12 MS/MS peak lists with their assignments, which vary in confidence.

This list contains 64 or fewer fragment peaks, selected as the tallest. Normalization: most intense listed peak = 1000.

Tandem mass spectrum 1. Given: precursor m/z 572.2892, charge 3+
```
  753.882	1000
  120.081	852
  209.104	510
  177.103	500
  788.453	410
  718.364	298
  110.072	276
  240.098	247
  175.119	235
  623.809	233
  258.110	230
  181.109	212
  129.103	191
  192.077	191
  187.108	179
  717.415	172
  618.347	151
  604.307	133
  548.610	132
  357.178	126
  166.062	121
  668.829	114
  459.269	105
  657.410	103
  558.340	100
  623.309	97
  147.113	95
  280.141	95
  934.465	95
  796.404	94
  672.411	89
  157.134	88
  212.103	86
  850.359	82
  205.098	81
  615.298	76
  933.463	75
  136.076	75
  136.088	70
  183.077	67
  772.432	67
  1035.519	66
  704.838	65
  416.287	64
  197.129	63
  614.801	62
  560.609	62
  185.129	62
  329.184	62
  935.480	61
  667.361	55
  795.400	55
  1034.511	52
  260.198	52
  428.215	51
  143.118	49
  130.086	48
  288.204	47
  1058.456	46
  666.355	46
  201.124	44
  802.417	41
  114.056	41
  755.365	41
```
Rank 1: AHAVEGQVEDVVGNLR + a sodium ion in place of a proton (+21.982 Da) (site open) (90%)
Taxon: Homo sapiens
Annotated peaks: {"110.072": "imm H", "175.119": "y1", "181.109": "a2", "209.104": "b2", "280.141": "b3", "288.204": "y2", "357.178": "int QVE", "459.269": "y4", "548.610": "y15^3", "558.340": "y5", "657.410": "y6", "668.829": "y12^2", "718.364": "y13^2", "753.882": "y14^2", "772.432": "y7", "1058.456": "b10"}

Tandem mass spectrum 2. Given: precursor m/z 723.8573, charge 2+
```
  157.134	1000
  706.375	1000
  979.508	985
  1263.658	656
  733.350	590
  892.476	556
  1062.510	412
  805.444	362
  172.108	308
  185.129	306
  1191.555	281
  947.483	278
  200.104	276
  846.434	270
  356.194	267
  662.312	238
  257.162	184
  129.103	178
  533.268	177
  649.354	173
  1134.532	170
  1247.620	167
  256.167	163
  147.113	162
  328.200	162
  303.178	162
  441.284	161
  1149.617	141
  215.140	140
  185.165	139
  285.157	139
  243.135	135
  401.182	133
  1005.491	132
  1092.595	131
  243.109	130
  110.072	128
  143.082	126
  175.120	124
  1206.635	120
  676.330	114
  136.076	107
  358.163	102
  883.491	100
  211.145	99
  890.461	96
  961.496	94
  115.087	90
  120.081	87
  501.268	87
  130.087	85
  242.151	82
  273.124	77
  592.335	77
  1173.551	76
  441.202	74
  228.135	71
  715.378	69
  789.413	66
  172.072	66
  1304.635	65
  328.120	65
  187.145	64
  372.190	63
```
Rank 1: AALEDTLAETE[+57.0215]AR (50%); else another sequence or form (50%)
Annotated peaks: {"115.087": "a2", "143.082": "b2", "175.120": "y1", "256.167": "b3", "358.163": "int LED", "533.268": "y4", "662.312": "y5", "733.350": "y6", "846.434": "y7", "947.483": "y8", "1062.510": "y9", "1173.551": "y10-H2O", "1191.555": "y10", "1304.635": "y11"}

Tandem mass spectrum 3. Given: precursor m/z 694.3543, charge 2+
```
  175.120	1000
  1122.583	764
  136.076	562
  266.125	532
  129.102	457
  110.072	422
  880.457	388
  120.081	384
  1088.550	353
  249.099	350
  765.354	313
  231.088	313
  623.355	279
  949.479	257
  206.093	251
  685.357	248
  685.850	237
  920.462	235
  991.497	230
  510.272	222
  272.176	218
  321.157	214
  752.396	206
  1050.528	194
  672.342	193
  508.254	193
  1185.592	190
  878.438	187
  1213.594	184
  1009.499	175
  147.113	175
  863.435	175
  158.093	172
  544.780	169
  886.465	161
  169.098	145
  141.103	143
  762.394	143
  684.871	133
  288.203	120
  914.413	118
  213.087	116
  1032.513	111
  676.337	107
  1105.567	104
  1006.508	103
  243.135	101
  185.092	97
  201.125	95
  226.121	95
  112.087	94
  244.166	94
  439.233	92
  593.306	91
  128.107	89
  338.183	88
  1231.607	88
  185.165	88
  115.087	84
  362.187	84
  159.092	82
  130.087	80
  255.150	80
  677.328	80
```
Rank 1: no confident match

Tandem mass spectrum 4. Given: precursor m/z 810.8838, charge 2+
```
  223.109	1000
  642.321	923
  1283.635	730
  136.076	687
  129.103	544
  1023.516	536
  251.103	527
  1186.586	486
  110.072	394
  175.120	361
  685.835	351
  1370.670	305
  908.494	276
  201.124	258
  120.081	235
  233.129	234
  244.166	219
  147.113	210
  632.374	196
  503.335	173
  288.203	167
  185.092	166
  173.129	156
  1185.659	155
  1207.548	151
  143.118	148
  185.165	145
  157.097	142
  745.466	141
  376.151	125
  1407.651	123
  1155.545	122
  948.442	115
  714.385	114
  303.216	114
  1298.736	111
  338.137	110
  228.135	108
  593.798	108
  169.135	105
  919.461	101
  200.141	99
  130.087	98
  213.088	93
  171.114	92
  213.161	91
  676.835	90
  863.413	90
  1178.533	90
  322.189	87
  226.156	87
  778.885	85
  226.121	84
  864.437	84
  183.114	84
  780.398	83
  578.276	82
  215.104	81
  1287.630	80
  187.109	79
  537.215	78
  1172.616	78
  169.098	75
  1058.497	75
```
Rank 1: SYSPYDM[+31.9898]LESIRK (90%)
Mods: dioxidation on M7; Order not fixed by the main ion series: S1-Y2, S10-I11
Annotated peaks: {"129.103": "y1-H2O", "130.087": "y1-NH3", "136.076": "imm Y", "147.113": "y1", "157.097": "int SP-CO", "173.129": "int SI-CO", "183.114": "int SI-H2O", "185.092": "int SP", "201.124": "int SI", "223.109": "a2", "251.103": "b2", "303.216": "y2", "338.137": "b3", "376.151": "int PYD", "503.335": "y4", "593.798": "y9^2", "632.374": "y5", "642.321": "y10^2", "676.835": "y11-H2O^2", "685.835": "y11^2", "745.466": "y6", "908.494": "y7", "1023.516": "y8", "1186.586": "y9", "1283.635": "y10", "1370.670": "y11"}

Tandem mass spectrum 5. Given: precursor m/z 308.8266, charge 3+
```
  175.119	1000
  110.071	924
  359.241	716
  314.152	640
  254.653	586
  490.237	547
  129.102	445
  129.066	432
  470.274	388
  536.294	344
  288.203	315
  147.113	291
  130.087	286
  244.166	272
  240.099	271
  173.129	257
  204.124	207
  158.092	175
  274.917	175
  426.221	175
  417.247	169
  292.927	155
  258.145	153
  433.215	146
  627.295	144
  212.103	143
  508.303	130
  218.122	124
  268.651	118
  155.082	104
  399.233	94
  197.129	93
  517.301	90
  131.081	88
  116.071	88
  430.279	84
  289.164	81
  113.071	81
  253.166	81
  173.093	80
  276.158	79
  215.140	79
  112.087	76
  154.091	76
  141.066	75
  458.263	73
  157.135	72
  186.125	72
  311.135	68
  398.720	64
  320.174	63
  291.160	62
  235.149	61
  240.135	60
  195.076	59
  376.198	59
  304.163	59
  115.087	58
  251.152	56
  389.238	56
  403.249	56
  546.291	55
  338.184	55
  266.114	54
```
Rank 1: PSIHGGSGGR (99%)
Mods: none; Taxon: Homo sapiens; Order not fixed by the main ion series: P1-I3
Annotated peaks: {"110.071": "imm H", "112.087": "imm R-NH3", "158.092": "y1-NH3", "175.119": "y1", "218.122": "b4^2", "289.164": "y3", "314.152": "y7^2", "320.174": "int SIH-H2O", "338.184": "int SIH", "376.198": "y4", "433.215": "y5", "490.237": "y6", "627.295": "y7"}

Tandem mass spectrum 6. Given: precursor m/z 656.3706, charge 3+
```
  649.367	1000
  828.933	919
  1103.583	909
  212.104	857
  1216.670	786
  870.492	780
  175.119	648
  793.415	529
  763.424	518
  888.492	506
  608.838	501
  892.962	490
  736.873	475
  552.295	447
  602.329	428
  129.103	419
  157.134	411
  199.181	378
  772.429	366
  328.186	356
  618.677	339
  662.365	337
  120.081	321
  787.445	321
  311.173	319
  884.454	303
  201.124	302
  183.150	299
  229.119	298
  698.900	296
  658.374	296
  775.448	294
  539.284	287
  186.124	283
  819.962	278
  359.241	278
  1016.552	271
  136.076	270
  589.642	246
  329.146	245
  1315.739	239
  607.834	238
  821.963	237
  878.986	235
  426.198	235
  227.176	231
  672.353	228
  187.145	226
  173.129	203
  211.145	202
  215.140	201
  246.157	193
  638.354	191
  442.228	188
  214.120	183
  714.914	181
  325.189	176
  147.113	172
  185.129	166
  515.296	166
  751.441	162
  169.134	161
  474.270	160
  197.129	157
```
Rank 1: LPNVDLVLSQTK[+57.0215]QDIAR (90%)
Mods: carbamidomethylation on K12; Taxon: Homo sapiens; Order not fixed by the main ion series: none
Annotated peaks: {"157.134": "int IA-CO", "173.129": "int LS-CO", "175.119": "y1", "183.150": "a2", "185.129": "int IA", "186.124": "int NV-CO", "201.124": "int LS", "211.145": "b2", "212.104": "int PN", "214.120": "int NV", "229.119": "int DL", "246.157": "y2", "311.173": "int PNV", "325.189": "b3", "328.186": "int VDL", "329.146": "int NVD", "359.241": "y3", "426.198": "int PNVD", "442.228": "int NVDL", "474.270": "y4", "539.284": "b5", "552.295": "y9^2", "602.329": "y5", "608.838": "y10^2", "618.677": "y16^3", "638.354": "int PNVDLV", "649.367": "y11-H2O^2", "658.374": "y11^2", "714.914": "y12^2", "751.441": "b7", "763.424": "y13-H2O^2", "772.429": "y13^2", "787.445": "y6", "821.963": "y14^2", "878.986": "y15^2", "888.492": "y7", "1016.552": "y8", "1103.583": "y9", "1216.670": "y10", "1315.739": "y11"}

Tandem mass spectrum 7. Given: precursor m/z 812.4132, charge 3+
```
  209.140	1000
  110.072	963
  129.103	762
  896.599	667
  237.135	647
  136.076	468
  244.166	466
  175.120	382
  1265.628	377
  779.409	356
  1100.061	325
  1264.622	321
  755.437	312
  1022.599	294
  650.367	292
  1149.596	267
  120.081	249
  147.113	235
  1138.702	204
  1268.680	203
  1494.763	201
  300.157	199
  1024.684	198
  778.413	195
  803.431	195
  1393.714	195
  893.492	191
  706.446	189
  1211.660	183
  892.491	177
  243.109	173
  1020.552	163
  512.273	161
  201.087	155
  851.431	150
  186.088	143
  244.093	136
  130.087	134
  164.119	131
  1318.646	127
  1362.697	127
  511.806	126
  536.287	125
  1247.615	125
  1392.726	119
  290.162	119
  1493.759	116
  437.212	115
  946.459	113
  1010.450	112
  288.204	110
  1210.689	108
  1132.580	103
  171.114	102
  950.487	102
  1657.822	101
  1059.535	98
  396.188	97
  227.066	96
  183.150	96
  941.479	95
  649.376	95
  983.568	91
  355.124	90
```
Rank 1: HVAEVLEYTKDEQLESLFQR as its M+1 isotope (70%); else another sequence or form (30%)
Annotated peaks: {"110.072": "imm H", "120.081": "imm F", "136.076": "imm Y", "171.114": "int VA", "175.120": "y1", "201.087": "int AE", "209.140": "a2", "237.135": "b2", "290.162": "b3-H2O", "300.157": "int VAE", "437.212": "b4", "536.287": "b5", "649.376": "b6", "650.367": "y5", "778.413": "b7", "779.409": "y6", "892.491": "y7", "893.492": "y7 isotope", "941.479": "b8", "1020.552": "y8", "1132.580": "y9-NH3", "1149.596": "y9", "1264.622": "y10", "1265.628": "y10 isotope", "1392.726": "y11", "1493.759": "y12", "1494.763": "y12 isotope"}

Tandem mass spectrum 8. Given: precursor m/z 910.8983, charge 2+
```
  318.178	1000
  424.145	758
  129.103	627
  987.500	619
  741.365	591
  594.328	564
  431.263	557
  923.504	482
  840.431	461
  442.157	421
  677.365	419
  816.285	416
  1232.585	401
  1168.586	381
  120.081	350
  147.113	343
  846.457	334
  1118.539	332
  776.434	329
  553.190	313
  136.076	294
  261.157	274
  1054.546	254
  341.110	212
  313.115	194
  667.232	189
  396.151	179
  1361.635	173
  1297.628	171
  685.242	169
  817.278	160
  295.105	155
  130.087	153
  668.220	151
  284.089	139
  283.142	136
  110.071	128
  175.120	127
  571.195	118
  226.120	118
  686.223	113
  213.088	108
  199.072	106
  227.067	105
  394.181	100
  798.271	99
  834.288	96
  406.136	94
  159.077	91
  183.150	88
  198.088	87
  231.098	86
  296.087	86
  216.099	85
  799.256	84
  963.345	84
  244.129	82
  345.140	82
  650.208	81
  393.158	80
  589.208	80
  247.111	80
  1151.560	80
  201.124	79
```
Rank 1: EN[+0.9840]GGTENMFVM[+15.9949]YLGNK (98%)
Mods: deamidation on N2 and oxidation on M11; Taxon: Homo sapiens; Order not fixed by the main ion series: E1-T5
Annotated peaks: {"120.081": "imm F", "129.103": "y1-H2O", "130.087": "y1-NH3", "136.076": "imm Y", "147.113": "y1", "159.077": "int GT", "198.088": "int GGT-H2O", "213.088": "int TE-H2O", "216.099": "int GGT", "227.067": "b2-H2O", "231.098": "int TE", "244.129": "y2-NH3", "247.111": "int VM[+15.9949]", "261.157": "y2", "284.089": "b3-H2O", "318.178": "y3", "341.110": "b4-H2O", "345.140": "int TEN", "393.158": "int NMF", "394.181": "int FVM[+15.9949]", "431.263": "y4", "442.157": "b5-H2O", "589.208": "b6", "594.328": "y5", "677.365": "y6-CH4SO", "685.242": "b7-H2O", "686.223": "b7-NH3", "741.365": "y6", "776.434": "y7-CH4SO", "816.285": "b8-H2O", "840.431": "y7", "923.504": "y8-CH4SO", "987.500": "y8", "1054.546": "y9-CH4SO", "1118.539": "y9", "1168.586": "y10-CH4SO", "1232.585": "y10", "1297.628": "y11-CH4SO", "1361.635": "y11"}

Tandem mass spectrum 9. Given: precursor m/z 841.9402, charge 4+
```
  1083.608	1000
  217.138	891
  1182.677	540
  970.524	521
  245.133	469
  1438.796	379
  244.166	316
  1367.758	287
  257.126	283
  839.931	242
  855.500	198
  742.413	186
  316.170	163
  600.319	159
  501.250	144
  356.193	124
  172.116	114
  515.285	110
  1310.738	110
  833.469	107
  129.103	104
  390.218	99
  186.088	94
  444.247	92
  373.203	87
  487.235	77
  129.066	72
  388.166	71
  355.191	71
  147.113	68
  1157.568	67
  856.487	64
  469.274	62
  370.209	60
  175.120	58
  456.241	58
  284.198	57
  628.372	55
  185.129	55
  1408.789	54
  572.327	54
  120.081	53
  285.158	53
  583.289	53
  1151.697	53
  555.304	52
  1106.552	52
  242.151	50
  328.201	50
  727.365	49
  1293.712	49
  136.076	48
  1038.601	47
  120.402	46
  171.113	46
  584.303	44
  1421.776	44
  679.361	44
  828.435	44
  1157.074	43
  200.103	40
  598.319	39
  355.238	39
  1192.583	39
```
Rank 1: VALALLEAQAATGTIM[+15.9949]DPHSPESLSVDEAVRR as its M+1 isotope (90%)
Mods: oxidation on M16; Taxon: Homo sapiens; Order not fixed by the main ion series: V1-A2, L5-A10, G13-T14, I15-D17, P18-S20, P21-V26, D27-R31
Annotated peaks: {"171.113": "b2", "175.120": "y1", "284.198": "b3", "355.238": "b4", "373.203": "y6^2", "679.361": "y12^2", "839.931": "y15^2", "1106.552": "y20^2", "1157.074": "y21^2", "1157.568": "y21^2 isotope", "1192.583": "y22^2", "1293.712": "b14-NH3", "1310.738": "b14"}

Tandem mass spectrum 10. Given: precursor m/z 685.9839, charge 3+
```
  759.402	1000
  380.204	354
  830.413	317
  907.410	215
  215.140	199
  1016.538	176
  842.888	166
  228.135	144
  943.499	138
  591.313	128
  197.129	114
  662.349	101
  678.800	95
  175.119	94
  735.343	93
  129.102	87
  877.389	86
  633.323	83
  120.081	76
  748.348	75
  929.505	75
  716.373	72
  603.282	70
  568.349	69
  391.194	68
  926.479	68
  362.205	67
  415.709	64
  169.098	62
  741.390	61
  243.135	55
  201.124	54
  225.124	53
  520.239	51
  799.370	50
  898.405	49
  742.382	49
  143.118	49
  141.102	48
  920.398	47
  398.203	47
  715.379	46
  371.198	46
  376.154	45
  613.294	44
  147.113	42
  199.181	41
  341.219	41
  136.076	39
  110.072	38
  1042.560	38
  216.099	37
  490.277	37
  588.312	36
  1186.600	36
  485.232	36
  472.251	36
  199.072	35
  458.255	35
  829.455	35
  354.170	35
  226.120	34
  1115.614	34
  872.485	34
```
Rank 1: ELESQISELQEDLESER plus a sodium ion in place of a proton (+21.982 Da), site not determined (90%)
Taxon: Homo sapiens
Annotated peaks: {"175.119": "y1", "215.140": "a2", "225.124": "b2-H2O", "243.135": "b2", "354.170": "b3-H2O", "391.194": "y3", "520.239": "y4", "633.323": "y5", "678.800": "y11^2", "735.343": "y12^2", "748.348": "y6", "799.370": "y13^2", "842.888": "y14^2", "877.389": "y7", "898.405": "y15-H2O^2", "907.410": "y15^2", "920.398": "b8-H2O"}

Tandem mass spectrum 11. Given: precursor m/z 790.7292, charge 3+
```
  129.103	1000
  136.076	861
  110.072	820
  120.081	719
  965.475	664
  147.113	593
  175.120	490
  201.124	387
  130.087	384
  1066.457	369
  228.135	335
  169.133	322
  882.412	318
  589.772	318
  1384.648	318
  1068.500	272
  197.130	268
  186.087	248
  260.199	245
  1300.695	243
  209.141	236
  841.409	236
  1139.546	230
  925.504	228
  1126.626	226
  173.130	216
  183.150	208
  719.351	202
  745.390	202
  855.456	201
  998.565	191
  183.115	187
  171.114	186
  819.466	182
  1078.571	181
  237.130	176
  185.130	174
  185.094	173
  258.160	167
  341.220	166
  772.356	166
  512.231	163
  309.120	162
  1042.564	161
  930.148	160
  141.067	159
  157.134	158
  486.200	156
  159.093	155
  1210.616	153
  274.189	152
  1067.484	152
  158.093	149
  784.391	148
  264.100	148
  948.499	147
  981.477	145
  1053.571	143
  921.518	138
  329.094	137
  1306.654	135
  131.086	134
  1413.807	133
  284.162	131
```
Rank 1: HVM[+15.9949]QPYYKDILPC[+57.0215]LDGYLK as its M+1 isotope (98%)
Mods: oxidation on M3 and carbamidomethylation on C13; Taxon: Homo sapiens; Order not fixed by the main ion series: H1-V2, M3-Q4, P5-Y6, Y7-K8, P12-Y17
Annotated peaks: {"110.072": "imm H", "129.103": "y1-H2O", "130.087": "y1-NH3", "136.076": "imm Y", "147.113": "y1", "209.141": "a2", "237.130": "b2", "260.199": "y2", "486.200": "int PC[+57.0215]LD", "512.231": "b4", "589.772": "b9^2", "772.356": "b6", "784.391": "parent-H2O^3", "965.475": "y8", "1078.571": "y9", "1306.654": "y11"}

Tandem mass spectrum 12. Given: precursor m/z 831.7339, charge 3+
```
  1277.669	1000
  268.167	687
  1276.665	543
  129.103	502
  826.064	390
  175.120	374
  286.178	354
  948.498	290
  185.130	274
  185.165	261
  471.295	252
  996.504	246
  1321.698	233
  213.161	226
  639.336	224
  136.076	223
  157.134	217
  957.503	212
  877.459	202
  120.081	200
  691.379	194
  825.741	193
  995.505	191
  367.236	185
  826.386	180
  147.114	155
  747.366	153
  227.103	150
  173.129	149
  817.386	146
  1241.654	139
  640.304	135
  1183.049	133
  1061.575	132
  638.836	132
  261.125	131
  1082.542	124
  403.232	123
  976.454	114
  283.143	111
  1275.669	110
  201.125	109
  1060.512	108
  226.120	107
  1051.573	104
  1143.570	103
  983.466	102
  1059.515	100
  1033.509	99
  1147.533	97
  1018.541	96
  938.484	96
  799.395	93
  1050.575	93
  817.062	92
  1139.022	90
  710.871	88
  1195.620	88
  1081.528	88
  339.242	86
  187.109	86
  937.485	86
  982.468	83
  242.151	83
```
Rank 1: KANDITDEVLDGLNPIQTDVER plus a calcium ion in place of two protons (+37.947 Da), site not determined (40%); else another sequence or form (60%)
Annotated peaks: {"175.120": "y1", "403.232": "y3", "747.366": "y6", "826.064": "parent-NH3^3", "957.503": "y8", "976.454": "y17^2", "1082.542": "b10-NH3", "1139.022": "y20-NH3^2", "1147.533": "y20^2", "1183.049": "y21^2", "1241.654": "y11"}

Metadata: Biological source: Homo sapiens. Recorded for this sample: material: integrin adhesion complexes from keratinocytes; time: 72 h culture; extract: DTBP-crosslinked integrin adhesion complex isolation, in-gel trypsin digestion. Digestion was done with trypsin. The instrument was Q Exactive HF.